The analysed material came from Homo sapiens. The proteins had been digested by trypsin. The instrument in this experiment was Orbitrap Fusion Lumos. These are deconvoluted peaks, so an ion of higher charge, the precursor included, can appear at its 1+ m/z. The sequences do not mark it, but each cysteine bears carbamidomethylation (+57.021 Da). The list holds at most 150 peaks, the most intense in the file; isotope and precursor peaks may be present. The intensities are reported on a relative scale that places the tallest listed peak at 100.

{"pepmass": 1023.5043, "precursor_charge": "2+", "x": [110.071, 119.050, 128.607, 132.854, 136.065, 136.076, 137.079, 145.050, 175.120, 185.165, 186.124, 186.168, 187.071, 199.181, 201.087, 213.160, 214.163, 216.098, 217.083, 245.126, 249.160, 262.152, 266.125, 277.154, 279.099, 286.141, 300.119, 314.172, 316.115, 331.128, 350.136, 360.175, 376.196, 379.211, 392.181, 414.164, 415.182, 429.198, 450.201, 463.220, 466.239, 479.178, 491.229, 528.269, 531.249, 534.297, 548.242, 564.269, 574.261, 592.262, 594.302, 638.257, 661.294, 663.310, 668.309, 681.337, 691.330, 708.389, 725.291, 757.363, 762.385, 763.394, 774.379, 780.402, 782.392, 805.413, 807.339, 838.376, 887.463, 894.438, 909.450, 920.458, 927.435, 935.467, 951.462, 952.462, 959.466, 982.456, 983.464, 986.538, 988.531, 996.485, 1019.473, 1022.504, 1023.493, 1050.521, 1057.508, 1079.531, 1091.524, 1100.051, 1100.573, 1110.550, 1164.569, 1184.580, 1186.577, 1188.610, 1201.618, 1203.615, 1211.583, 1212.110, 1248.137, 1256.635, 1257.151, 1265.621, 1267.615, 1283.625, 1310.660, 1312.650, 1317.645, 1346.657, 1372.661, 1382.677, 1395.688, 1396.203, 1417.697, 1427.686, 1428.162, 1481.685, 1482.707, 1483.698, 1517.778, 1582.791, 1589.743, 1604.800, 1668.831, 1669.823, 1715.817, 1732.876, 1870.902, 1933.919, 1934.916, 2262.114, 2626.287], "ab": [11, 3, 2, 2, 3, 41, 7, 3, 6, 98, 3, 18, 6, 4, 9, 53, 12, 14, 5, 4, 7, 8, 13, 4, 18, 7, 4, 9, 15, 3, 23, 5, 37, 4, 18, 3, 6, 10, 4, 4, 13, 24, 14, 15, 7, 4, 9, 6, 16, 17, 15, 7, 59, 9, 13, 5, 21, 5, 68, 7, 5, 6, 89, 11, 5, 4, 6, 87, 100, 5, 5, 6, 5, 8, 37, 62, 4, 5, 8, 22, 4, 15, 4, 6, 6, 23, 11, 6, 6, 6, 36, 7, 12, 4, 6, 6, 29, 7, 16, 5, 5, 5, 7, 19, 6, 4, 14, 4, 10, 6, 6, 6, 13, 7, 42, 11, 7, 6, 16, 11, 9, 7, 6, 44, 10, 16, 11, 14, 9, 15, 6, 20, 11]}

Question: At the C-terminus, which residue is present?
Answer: Residue: arginine (R).

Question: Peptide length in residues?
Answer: It contains 18 residues.

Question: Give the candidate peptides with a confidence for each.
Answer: {"IHQSVTDTNVILSM[Oxidation]DNSR": "confident, 99%"}

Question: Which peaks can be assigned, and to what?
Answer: imm H at 110.071, y1+ at 175.120, y2-NH3+ at 245.126, y2+ at 262.152, int. DTN at 331.128, y3+ at 376.196, b3+ at 379.211, b4+ at 466.239, y4+ at 491.229, y5-CH4SO+ at 574.261, y5+ at 638.257, y6-CH4SO+ at 661.294, y6+ at 725.291, y7-CH4SO+ at 774.379, y7+ at 838.376, y8-CH4SO+ at 887.463, b17-H2O++ at 927.435, y8+ at 951.462, b9+ at 996.485, y9+ at 1050.521, y10-CH4SO+ at 1100.573, y10+ at 1164.569, y11-CH4SO+ at 1201.618, y11+ at 1265.621, y13-CH4SO+ at 1417.697, y13+ at 1481.685

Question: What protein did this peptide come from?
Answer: Keratin, type II cytoskeletal 2 epidermal (KRT2, P35908), residues 324 to 341.

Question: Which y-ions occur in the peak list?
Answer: y1, y2, y3, y4, y5, y6, y7, y8, y9, y10, y11 and y13.